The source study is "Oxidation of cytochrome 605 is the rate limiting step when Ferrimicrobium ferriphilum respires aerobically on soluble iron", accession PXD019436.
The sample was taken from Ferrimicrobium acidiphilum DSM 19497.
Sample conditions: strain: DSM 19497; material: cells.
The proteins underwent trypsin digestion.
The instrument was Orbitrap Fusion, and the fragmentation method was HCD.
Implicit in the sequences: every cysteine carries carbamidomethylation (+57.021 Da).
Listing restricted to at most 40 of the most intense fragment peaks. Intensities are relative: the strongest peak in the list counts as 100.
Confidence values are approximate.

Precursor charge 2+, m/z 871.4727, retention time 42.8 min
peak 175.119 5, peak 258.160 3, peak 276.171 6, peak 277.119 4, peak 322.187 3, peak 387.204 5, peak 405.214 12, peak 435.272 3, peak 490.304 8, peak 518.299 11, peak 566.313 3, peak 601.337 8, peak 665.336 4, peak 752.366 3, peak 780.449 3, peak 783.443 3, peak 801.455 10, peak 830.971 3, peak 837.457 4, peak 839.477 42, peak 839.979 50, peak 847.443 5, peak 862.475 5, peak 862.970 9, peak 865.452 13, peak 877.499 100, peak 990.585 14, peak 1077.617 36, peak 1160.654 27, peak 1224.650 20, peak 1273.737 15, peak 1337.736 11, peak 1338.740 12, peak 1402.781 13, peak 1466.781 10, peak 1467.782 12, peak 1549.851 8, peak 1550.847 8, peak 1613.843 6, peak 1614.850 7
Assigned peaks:
175.12 → y1
322.19 → y2
435.27 → y3
566.31 → y4
780.45 → y6
877.50 → y7
990.59 → y8
1077.62 → y9
1224.65 → y10
1337.74 → y11
1466.78 → y12
1613.84 → y13
276.17 → b2
405.21 → b3
518.30 → b4
665.34 → b5
752.37 → b6
865.45 → b7
1160.65 → y10-CH4SO
1273.74 → y11-CH4SO
1402.78 → y12-CH4SO
1549.85 → y13-CH4SO
258.16 → b2-H2O
387.20 → b3-H2O
601.34 → b5-CH4SO
801.46 → b7-CH4SO
847.44 → b7-H2O
490.30 → a4
837.46 → a7
839.48 → parent-CH4SO^2
862.48 → parent-H2O^2
862.97 → parent-NH3^2
277.12 → internal FE
839.98 → parent-CH4SO^2+i
1338.74 → y11+i
1467.78 → y12+i
1550.85 → y13-CH4SO+i
1614.85 → y13+i
Peptide: KFEIM(+15.99)SIPTLMLFR, probability 99%
Formula: C81H132N18O20S2
Calculated mass: 1740.9307 Da
Error: +0.1 ppm
Source protein: Thioredoxin (trxA2, A0A0D8FT52)
Residues: 70-83
Measured neutral mass: 1740.931 Da
Order taken from the database: T9-L10